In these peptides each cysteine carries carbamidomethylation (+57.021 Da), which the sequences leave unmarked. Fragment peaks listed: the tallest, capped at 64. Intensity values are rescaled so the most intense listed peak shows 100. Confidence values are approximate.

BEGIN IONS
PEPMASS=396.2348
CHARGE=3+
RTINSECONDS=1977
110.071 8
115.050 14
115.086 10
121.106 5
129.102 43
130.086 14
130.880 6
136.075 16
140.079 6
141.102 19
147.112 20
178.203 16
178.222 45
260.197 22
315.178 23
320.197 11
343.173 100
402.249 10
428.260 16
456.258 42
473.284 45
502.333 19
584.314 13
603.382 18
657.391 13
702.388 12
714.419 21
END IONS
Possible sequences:
  RGELQTK(gg)LK, very strong, 99%
Mods: a diglycine remnant of ubiquitin on K7
Chemical formula: C50H91N17O16
Calculated mass: 1185.6830 Da
Precursor mass error: -0.3 ppm
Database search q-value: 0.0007
Species: Homo sapiens
Neutral mass: 1185.683 Da
Order taken from the database: R1-E3
Ion assignments:
y1-H2O: 129.102
y1-NH3: 130.086
y1: 147.112
y2: 260.197
a3: 315.178
b3: 343.173
a4: 428.260
b4: 456.258
y3: 502.333
b5: 584.314
y4: 603.382
y5-NH3: 714.419

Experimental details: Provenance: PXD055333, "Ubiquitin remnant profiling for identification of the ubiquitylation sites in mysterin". The sample originates from Homo sapiens. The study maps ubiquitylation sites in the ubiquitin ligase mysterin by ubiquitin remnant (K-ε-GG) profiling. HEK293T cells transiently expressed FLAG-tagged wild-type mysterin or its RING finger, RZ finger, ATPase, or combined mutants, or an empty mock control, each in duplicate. Recorded for this sample: strain: HEK293T; material: cells; genotype: mysterin RING finger mutant (H4014N) overexpression; extract: K-ε-GG ubiquitin remnant peptide enrichment. The digesting enzyme was trypsin. Which instrument and fragmentation? Orbitrap Fusion Lumos and HCD.